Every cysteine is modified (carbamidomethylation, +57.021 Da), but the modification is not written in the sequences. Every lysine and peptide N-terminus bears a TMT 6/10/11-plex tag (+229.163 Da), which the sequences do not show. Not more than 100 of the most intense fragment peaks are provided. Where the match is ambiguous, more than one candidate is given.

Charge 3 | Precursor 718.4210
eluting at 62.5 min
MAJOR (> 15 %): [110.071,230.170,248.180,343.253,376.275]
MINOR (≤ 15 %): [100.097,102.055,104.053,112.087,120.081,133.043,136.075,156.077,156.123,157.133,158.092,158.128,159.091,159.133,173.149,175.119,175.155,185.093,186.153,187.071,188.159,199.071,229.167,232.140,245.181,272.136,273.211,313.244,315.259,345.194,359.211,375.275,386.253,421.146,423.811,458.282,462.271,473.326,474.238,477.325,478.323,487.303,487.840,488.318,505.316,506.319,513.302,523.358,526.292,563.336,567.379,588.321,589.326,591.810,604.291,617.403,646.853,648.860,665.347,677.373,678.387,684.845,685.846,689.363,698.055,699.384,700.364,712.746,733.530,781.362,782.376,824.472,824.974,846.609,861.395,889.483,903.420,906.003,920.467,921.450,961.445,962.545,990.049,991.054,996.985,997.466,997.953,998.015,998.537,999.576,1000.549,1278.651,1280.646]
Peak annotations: y1 = 376.275; y2 = 733.530; y3 = 846.609; y3²⁺ = 423.811; y4²⁺ = 487.840; y5²⁺ = 523.358; y7²⁺ = 617.403; y11²⁺ = 824.472; y12²⁺ = 906.003; b1 = 343.253; b2 = 506.319; b3 = 563.336; b4 = 677.373; b6 = 920.467; a1 = 315.259; a2 = 478.323; p-NH3³⁺ = 712.746; Imm-Y = 136.075; intact tag = 230.170; y11²⁺ 13C = 824.974
Assignment: IYGNQDTSAQLKK
Confidence: very high
PTMs: only the fixed ones
Chemical formula: C87[13C]12H164N21[15N]3O28
Precursor error: -2.3 ppm
From protein: Inter-alpha-trypsin inhibitor heavy chain 2 (ITIH2, A0ABI7Y5K4)
Position in protein: 476-488
Precursor neutral mass: 2152.241 Da
Order taken from the database: Q5-D6, T7-S8

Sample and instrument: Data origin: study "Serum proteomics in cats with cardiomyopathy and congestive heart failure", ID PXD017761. The biological material was derived from Felis catus. Conditions of this sample: material: serum. The protease here was trypsin. Data acquired on Q Exactive.